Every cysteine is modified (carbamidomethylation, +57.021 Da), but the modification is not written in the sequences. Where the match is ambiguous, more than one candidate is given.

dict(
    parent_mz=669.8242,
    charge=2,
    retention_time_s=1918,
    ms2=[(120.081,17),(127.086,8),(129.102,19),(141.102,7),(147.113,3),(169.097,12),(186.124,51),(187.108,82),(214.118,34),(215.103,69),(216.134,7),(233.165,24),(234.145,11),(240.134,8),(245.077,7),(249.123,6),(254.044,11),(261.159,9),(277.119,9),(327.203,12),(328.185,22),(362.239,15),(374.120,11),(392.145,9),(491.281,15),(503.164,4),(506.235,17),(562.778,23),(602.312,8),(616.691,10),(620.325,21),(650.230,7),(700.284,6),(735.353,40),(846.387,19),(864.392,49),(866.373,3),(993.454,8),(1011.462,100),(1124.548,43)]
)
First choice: N[Deamidated]VIFEDEEKSK - very strong
Modified residues: deamidation on N1 | Mass error: -0.9 ppm | Share of listed intensity explained: 80% | Source protein: ADP-ribosylation factor-binding protein GGA1 (GGA1, Q9UJY5) | Protein positions: 166-176 | Stretches of unproven order: N1-V2
Identified fragments:
1011.462 y_8
187.108 a_2
215.103 b_2
864.392 y_7
1124.548 y_9
735.353 y_6
233.165 internal-IF-CO
562.778 y_9^2
328.185 b_3
620.325 y_5
129.102 y_1-H2O
846.387 y_7-H2O
120.081 immonium F
506.235 y_8^2
491.281 y_4
362.239 y_3
234.145 y_2
374.120 internal-EDE
261.159 internal-IF
392.145 internal-FED
277.119 internal-FE
993.454 y_8-H2O
602.312 y_5-H2O
245.077 internal-ED
216.134 y_2-H2O
249.123 internal-FE-CO
503.164 internal-EDEE
147.113 y_1

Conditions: In terms of species, the sample is from Homo sapiens. Enzyme: trypsin. Fragmented using HCD.